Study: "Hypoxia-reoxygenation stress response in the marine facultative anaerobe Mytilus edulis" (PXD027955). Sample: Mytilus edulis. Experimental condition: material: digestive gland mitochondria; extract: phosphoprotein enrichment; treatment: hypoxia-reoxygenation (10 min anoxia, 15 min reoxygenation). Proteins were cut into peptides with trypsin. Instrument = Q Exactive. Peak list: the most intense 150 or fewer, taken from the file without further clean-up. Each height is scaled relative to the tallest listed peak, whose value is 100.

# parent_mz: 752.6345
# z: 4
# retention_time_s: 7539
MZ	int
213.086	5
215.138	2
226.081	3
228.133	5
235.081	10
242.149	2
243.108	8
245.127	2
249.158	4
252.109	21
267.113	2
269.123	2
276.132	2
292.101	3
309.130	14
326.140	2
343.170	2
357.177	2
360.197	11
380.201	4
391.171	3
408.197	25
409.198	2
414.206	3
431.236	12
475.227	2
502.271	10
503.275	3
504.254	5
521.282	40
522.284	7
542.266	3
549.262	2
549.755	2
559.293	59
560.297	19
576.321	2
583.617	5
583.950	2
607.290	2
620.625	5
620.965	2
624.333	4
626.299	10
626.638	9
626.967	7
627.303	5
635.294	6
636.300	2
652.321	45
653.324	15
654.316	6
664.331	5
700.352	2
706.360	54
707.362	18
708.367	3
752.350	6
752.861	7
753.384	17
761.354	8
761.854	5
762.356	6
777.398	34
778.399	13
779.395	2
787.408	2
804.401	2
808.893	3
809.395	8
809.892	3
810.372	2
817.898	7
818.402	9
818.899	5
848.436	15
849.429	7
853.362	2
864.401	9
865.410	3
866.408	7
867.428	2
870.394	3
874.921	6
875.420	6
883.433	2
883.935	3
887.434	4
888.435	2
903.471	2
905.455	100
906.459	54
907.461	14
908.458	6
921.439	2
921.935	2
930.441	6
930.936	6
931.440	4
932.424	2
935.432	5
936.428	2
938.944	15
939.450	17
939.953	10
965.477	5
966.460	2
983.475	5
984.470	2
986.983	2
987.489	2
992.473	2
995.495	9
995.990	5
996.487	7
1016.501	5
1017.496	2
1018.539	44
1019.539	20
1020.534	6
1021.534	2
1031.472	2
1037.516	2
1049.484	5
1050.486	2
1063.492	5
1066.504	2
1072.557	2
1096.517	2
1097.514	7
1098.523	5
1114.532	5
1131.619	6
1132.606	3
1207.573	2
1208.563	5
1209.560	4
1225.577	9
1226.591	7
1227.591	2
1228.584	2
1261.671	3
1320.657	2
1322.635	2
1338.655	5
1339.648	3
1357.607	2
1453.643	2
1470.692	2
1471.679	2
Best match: NHGVIMPDANKENTLNQLIGAAFGAAGQR
Assignment confidence: 0.99
Formula: C128H207N41O41S
Precursor error: -0.2 ppm
Bonds covered: 21 of 28
From protein: methylmalonate-semialdehyde dehydrogenase (CoA acylating) (MEDL_13616, A0A8S3QX71)
Location: 272-300
Species: Mytilus edulis
Measured neutral mass: 3006.509 Da
Peak identities: y10+ at 905.455 | y6+ at 559.293 | y7+ at 706.360 | y10+ iso1 at 906.459 | b6+ at 652.321 | y11+ at 1018.539 | b5+ at 521.282 | y8+ at 777.398 | b4+ at 408.197 | b2+ at 252.109 | y11+ iso1 at 1019.539 | y6+ iso1 at 560.297 | y7+ iso1 at 707.362 | b17++ iso1 at 939.450 | b17++ at 938.944 | y9+ at 848.436 | b6+ iso1 at 653.324 | b3+ at 309.130 | y10+ iso2 at 907.461 | y8+ iso1 at 778.399 | y4+ at 431.236 | y3+ at 360.197 | b17+++ at 626.299 | b17++ iso2 at 939.953 | b2-NH3+ at 235.081 | y5+ at 502.271 | b15++ iso1 at 818.402 | b17+++ iso1 at 626.638 | b18++ at 995.495 | b8+ at 864.401 | b14++ at 761.354 | b15-NH3++ at 809.395 | internal NQ at 243.108 | b5+ iso1 at 522.284 | b15++ at 817.898 | b18++ iso2 at 996.487 | b16-NH3++ at 866.408 | b17+++ iso2 at 626.967 | b6-NH3+ at 635.294 | b17-NH3++ at 930.441 | y12+ at 1131.619 | b16++ iso1 at 875.420 | b16++ at 874.921 | b14++ iso2 at 762.356 | y10+ iso3 at 908.458 | y11+ iso2 at 1020.534 | b17-NH3++ iso1 at 930.936 | b18++ iso1 at 995.990 | b10+ at 1049.484 | b17+++ iso3 at 627.303 | b5-NH3+ at 504.254 | internal LN at 228.133 | b16+++ at 583.617 | b14++ iso1 at 761.854 | b15++ iso2 at 818.899 | internal PD at 213.086 | b9+ at 935.432 | a4+ at 380.201 | b17-NH3++ iso2 at 931.440 | b4-NH3+ at 391.171 | y7+ iso2 at 708.367 | b15-H2O++ at 808.893 | b15-NH3++ iso1 at 809.892 | y4-NH3+ at 414.206 | b3-NH3+ at 292.101 | y5+ iso1 at 503.275 | y6-NH3+ at 542.266 | b8+ iso1 at 865.410 | b26+++ at 883.433 | b18-NH3++ at 986.983 | b9+ iso1 at 936.428 | b18-NH3++ iso1 at 987.489 | b6-NH3+ iso1 at 636.300 | b10+ iso1 at 1050.486 | internal AFG at 276.132 | b4+ iso1 at 409.198 | y11+ iso3 at 1021.534 | internal QL at 242.149 | y21++ at 1072.557 | y3-NH3+ at 343.170 | b10-H2O+ at 1031.472 | b16+++ iso1 at 583.950 | internal TL at 215.138